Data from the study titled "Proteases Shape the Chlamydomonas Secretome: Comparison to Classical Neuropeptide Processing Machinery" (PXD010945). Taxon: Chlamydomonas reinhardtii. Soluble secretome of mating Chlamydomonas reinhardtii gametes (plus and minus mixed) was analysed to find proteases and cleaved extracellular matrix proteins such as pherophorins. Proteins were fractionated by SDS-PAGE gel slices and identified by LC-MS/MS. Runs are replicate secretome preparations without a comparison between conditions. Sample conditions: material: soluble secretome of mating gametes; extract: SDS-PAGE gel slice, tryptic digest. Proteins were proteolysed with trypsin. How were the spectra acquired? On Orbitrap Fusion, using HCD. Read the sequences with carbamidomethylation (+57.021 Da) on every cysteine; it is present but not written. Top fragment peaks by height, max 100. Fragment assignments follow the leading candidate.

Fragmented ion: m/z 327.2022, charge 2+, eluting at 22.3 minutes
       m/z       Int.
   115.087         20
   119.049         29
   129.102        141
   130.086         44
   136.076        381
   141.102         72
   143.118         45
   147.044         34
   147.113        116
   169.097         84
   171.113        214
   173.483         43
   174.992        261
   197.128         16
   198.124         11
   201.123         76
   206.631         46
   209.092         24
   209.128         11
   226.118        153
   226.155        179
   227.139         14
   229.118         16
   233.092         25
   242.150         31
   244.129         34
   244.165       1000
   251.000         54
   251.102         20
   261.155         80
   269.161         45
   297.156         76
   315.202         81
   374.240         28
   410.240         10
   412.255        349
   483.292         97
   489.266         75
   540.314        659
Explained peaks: {"y(1)": 147.113, "y(2)": 244.165, "y(3)": 315.202, "y(4)": 412.255, "y(4)^2+": 206.631, "y(5)": 483.292, "y(6)": 540.314, "b(2)": 171.113, "b(3)": 242.150, "b(5)": 410.240, "y(1)-H2O": 129.102, "y(1)-NH3": 130.086, "y(2)-H2O": 226.155, "y(2)-NH3": 227.139, "a(2)": 143.118, "AP-CO internal": 141.102, "AP internal": 169.097, "GAP internal": 226.118, "GAPA internal": 297.156}
Possible peptides:
1. IGAPAPK	99%
Modified residues: none; Calculated mass: 652.3908 Da; Precursor mass error: -1.5 ppm; Explained intensity: 73%; Cleavages seen: 6 of 6; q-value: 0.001; Protein match: Peroxiredoxin (CHLRE_02g114600v5, A8I2V3); Organism: Chlamydomonas reinhardtii; Precursor neutral mass: 652.390 Da; Order not fixed by the main ion series: none